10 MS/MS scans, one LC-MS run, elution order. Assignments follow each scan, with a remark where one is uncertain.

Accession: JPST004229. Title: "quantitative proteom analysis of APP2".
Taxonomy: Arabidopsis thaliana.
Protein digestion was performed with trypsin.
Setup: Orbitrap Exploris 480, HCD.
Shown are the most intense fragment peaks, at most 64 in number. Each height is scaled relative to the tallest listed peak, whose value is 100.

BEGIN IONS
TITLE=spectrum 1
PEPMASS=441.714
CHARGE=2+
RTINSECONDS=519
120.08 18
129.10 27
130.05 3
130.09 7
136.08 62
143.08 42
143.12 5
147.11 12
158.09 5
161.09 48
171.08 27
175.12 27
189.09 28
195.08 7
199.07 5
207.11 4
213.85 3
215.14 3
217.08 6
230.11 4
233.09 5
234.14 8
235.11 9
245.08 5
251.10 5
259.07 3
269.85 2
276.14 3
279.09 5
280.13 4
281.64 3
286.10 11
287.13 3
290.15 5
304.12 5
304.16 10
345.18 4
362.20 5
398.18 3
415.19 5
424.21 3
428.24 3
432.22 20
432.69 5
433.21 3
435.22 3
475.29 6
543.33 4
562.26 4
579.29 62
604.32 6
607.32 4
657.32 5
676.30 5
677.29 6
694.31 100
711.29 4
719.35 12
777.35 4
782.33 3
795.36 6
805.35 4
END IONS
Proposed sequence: YDEIQSK
Conf.: probable
PTMs: none
Calculated mass: 881.4131 Da
Backbone bonds with an ion: 6 of 6
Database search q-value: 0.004
Termini: one end was not made by the enzyme
Interpreted peaks: y1-H2O (129.10) | y1-NH3 (130.09) | Imm-Y (136.08) | y1 (147.11) | y2 (234.14) | a2 (251.10) | b2 (279.09) | y3-NH3 (345.18) | y3 (362.20) | y4 (475.29) | y5 (604.32) | y6 (719.35)

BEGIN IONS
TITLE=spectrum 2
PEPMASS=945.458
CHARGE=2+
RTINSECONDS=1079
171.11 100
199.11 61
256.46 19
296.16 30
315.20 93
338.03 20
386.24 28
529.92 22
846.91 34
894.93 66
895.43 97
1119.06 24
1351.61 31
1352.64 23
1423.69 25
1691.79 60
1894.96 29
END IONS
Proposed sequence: TPPATASSDSSSTTAAAAPAK
Conf.: probable
PTMs: none
Calculated mass: 1888.9014 Da
Backbone bonds with an ion: 6 of 20
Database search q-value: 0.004
Termini: one end was not made by the enzyme
Interpreted peaks: a2 (171.11) | b2 (199.11) | b3 (296.16) | y3 (315.20) | y4 (386.24) | y20++ (894.93) | y20++ isotope (895.43) | y15 (1351.61) | y19 (1691.79)

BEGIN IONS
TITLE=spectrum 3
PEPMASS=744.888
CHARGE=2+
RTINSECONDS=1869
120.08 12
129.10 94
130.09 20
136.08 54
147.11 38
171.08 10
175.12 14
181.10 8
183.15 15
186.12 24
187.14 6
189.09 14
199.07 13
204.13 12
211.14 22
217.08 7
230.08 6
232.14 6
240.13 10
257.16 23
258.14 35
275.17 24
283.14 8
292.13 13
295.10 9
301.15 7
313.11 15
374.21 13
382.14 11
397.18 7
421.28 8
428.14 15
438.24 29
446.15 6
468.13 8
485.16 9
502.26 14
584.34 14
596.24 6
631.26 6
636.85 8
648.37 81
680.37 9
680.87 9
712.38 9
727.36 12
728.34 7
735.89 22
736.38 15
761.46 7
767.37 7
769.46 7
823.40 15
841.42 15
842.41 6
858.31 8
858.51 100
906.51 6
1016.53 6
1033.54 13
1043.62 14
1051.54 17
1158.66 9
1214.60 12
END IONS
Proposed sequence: ESNDGKPLPLYQK
Conf.: secure
PTMs: none
Calculated mass: 1487.7620 Da
Backbone bonds with an ion: 10 of 12
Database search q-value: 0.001
Termini: one end was not made by the enzyme
Interpreted peaks: y1-H2O (129.10) | y1-NH3 (130.09) | Imm-Y (136.08) | y1 (147.11) | int. PL-CO (183.15) | int. GK (186.12) | a2 (189.09) | b2-H2O (199.07) | int. PL (211.14) | b2 (217.08) | int. ND (230.08) | y2-H2O (257.16) | y2-NH3 (258.14) | y2 (275.17) | int. YQ (292.13) | b3-H2O (313.11) | int. PLY (374.21) | int. PLPL (421.28) | b4-H2O (428.14) | y3 (438.24) | b4 (446.15) | b5-H2O (485.16) | int. PLYQ (502.26) | int. PLPLY (584.34) | y11++ (636.85) | y5 (648.37) | y12++ (680.37) | y12++ isotope (680.87) | p-H2O++ (735.89) | p-NH3++ (736.38) | y6 (761.46) | b8-H2O (823.40) | y7 (858.51) | b10-H2O (1033.54) | y9 (1043.62) | b10 (1051.54) | y10 (1158.66) | b11 (1214.60)

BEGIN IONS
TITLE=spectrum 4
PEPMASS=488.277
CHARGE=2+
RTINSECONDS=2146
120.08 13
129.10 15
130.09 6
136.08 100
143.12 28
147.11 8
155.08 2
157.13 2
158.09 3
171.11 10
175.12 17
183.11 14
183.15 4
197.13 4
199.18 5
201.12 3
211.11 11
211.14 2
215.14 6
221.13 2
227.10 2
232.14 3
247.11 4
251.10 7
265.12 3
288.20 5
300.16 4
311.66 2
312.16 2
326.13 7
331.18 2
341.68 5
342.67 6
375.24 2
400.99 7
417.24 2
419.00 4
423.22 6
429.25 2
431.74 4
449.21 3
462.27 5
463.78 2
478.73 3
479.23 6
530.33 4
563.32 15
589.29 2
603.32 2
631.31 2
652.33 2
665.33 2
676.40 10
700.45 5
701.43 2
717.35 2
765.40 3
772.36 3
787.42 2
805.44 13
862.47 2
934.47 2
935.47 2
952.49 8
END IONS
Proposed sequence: GIEITSLSR
Conf.: secure
PTMs: none
Calculated mass: 974.5397 Da
Backbone bonds with an ion: 6 of 8
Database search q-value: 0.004
Interpreted peaks: a2 (143.12) | y1-NH3 (158.09) | b2 (171.11) | y1 (175.12) | b3 (300.16) | y3 (375.24) | y4 (462.27) | y5 (563.32) | y6 (676.40) | y7-H2O (787.42) | y7 (805.44)

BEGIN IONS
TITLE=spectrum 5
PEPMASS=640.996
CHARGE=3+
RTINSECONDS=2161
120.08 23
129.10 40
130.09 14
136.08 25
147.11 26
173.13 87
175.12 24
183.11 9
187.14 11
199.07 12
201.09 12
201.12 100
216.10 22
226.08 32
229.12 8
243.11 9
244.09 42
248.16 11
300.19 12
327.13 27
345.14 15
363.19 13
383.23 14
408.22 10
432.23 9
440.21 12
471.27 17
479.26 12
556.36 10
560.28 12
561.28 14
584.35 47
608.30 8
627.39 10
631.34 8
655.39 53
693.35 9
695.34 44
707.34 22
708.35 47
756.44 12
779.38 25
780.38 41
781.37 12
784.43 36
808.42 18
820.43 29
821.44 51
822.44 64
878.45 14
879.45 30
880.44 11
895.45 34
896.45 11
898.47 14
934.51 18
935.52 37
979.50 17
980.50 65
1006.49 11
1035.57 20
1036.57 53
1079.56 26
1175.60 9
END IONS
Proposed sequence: RVSAGLAENQSLSEAW[+3.9949]AK
Conf.: probable
PTMs: oxidation to kynurenine on W16
Calculated mass: 1919.9701 Da
Backbone bonds with an ion: 12 of 17
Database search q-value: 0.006
Interpreted peaks: b2-NH3++ (120.08) | y1-H2O (129.10) | y1-NH3 (130.09) | y1 (147.11) | y2-NH3 (201.12) | int. SAG (216.10) | y3 (408.22) | b5 (471.27) | y4 (479.26) | a6 (556.36) | y10-H2O++ (560.28) | b6 (584.35) | y5 (608.30) | a7 (627.39) | b7 (655.39) | y6 (695.34) | a8 (756.44) | y15-NH3++ (781.37) | b8 (784.43) | y7 (808.42) | y8 (895.45) | b9 (898.47) | y9-NH3 (1006.49)

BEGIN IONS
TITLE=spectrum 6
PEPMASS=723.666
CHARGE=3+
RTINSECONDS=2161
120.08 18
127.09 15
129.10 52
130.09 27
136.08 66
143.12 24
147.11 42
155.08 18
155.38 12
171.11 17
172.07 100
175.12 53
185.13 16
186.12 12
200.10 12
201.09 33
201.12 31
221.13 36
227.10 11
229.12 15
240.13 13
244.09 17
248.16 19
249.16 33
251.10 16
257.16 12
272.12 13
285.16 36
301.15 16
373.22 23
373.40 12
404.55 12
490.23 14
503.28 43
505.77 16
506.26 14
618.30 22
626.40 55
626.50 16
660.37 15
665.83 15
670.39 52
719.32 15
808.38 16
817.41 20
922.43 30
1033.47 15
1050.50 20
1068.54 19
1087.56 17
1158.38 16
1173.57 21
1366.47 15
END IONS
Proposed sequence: GNIYSVNEGNAQNW[+3.9949]DGPTTK
Conf.: uncertain
Interpreted peaks: y1-H2O (129.10) | y1-NH3 (130.09) | Imm-Y (136.08) | y1 (147.11) | b2 (172.07) | y2 (248.16) | a3 (257.16) | b3 (285.16) | int. SVN (301.15) | y5 (503.28) | y6 (618.30) | y7 (808.38) | y8 (922.43) | y9-NH3 (1033.47) | y9 (1050.50)

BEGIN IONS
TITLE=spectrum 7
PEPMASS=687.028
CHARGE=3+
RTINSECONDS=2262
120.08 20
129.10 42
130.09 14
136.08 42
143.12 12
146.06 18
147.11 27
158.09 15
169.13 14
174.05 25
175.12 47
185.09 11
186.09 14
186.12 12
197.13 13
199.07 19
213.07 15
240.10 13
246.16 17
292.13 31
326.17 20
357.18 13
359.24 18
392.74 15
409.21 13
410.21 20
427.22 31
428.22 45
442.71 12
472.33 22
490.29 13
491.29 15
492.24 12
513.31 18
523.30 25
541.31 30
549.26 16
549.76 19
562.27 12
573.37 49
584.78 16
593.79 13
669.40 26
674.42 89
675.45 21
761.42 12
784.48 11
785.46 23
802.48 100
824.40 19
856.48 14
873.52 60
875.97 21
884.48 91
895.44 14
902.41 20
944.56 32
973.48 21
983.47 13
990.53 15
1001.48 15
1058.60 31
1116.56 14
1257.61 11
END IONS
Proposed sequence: TW[+3.9949]GGRPENVNAAQTTLLAR
Conf.: probable
PTMs: oxidation to kynurenine on W2
Calculated mass: 2058.0607 Da
Backbone bonds with an ion: 12 of 18
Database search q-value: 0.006
Interpreted peaks: y1-NH3 (158.09) | y1 (175.12) | int. NA (186.09) | y2 (246.16) | b2 (292.13) | y3 (359.24) | y7-H2O++ (392.74) | b8-H2O++ (442.71) | b9-H2O++ (492.24) | b10-H2O++ (549.26) | b10-H2O++ isotope (549.76) | b5 (562.27) | y5 (573.37) | b11-H2O++ (584.78) | b11++ (593.79) | y6 (674.42) | y7 (802.48) | y8 (873.52) | y17-NH3++ (875.97) | y17++ (884.48) | b8 (902.41) | y9 (944.56) | b9-H2O (983.47) | b9 (1001.48) | y10 (1058.60) | b12 (1257.61)

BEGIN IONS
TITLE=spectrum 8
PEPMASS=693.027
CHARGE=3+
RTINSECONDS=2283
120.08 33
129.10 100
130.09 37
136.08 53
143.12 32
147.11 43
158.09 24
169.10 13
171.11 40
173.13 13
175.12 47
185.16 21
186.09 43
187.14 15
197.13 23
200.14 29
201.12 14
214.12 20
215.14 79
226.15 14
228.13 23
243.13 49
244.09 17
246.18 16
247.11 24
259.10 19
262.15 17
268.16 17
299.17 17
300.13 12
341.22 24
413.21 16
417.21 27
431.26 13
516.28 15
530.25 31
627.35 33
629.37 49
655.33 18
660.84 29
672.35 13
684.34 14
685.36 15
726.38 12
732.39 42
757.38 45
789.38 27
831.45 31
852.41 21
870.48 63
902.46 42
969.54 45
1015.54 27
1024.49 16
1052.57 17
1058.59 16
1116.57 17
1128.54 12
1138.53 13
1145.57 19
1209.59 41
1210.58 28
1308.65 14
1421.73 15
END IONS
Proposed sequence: IENANILVANTAM[+15.9949]DTDKVK as its M+1 isotope
Conf.: secure
PTMs: oxidation on M13
Calculated mass: 2075.0569 Da
Backbone bonds with an ion: 8 of 18
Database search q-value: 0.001
Interpreted peaks: y1-H2O (129.10) | y1-NH3 (130.09) | y1 (147.11) | a2 (215.14) | b2 (243.13) | y2 (246.18) | int. ANI (299.17) | int. NAN (300.13) | int. NIL (341.22) | int. NANI (413.21) | b6 (655.33) | y7 (852.41) | y9 (1024.49) | b10 (1052.57) | y10 (1138.53) | y11-CH4SO (1145.57) | y12 (1308.65) | y13 (1421.73)

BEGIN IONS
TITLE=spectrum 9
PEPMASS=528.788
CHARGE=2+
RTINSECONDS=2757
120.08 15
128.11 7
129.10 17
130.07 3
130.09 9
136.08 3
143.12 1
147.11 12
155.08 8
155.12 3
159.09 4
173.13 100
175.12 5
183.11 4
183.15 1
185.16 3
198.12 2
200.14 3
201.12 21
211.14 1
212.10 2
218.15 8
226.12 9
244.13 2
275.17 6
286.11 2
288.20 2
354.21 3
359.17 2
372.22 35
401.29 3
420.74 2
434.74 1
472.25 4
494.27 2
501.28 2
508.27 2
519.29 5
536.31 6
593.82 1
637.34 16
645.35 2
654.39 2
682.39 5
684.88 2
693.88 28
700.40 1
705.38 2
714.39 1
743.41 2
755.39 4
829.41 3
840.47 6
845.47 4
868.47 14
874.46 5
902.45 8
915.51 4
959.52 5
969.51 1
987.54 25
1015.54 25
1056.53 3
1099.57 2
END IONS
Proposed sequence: PNDLTDLIR
Conf.: uncertain
Interpreted peaks: y1 (175.12) | b2 (212.10) | y2 (288.20) | y3 (401.29) | y7 (845.47) | y8 (959.52)

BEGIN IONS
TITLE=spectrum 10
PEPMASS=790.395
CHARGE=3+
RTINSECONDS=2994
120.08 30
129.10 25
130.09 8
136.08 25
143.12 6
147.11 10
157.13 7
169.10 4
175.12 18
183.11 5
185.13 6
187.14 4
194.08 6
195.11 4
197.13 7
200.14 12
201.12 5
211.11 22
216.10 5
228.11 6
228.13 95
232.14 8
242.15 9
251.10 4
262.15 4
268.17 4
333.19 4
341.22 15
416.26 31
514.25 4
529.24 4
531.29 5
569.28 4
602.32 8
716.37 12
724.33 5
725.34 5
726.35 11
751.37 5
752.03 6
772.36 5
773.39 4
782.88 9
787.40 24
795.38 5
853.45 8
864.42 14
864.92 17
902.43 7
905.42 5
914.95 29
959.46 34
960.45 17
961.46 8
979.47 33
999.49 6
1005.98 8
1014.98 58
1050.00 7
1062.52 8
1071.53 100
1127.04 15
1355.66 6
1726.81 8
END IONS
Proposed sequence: no reliable match